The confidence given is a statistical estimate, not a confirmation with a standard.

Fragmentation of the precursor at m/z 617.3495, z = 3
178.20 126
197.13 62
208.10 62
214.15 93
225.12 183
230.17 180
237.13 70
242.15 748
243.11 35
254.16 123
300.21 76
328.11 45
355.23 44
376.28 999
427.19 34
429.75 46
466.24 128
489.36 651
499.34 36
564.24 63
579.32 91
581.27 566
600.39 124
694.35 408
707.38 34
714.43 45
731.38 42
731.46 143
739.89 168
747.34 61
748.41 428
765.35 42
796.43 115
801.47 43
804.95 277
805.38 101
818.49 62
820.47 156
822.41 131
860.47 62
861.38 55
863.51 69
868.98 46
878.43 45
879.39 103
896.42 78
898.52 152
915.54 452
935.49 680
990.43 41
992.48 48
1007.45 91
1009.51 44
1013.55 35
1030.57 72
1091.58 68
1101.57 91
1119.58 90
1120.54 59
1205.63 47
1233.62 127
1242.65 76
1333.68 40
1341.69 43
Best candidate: IQIPRPDDPSNQIK[TMT6plex], 0.99
PTMs: a TMT 6/10/11-plex tag on K14
Theoretical neutral mass: 1849.0261 Da
Cleavages seen: 11 of 13
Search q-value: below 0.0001
Order not shown by the fragments: P4-R5, P6-D7
Peak identities: 376.28 y1+ | 489.36 y2+ | 731.46 y4+ | 818.49 y5+ | 915.54 y6+ | 1030.57 y7+ | 1242.65 y9+ | 748.41 y11++ | 804.95 y12++ | 868.98 y13++ | 242.15 b2+ | 355.23 b3+ | 820.47 b7+ | 935.49 b8+ | 1119.58 b10+ | 1233.62 b11+ | 600.39 y3-NH3+ | 714.43 y4-NH3+ | 801.47 y5-NH3+ | 898.52 y6-NH3+ | 1013.55 y7-NH3+ | 739.89 y11-NH3++ | 796.43 y12-NH3++ | 860.47 y13-NH3++ | 225.12 b2-NH3+ | 1101.57 b10-H2O+ | 214.15 a2+ | 1091.58 a10+ | 1205.63 a11+ | 243.11 internal-NQ | 254.16 internal-PR | 328.11 internal-PDD | 427.19 internal-PSNQ | 466.24 internal-PRPD | 581.27 internal-PRPDD | 230.17 tag ion

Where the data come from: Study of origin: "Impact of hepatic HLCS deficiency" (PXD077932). The specimen is from Mus musculus. The peptides come from proteins digested with trypsin. Recorded with HCD fragmentation (instrument: Orbitrap Fusion Lumos).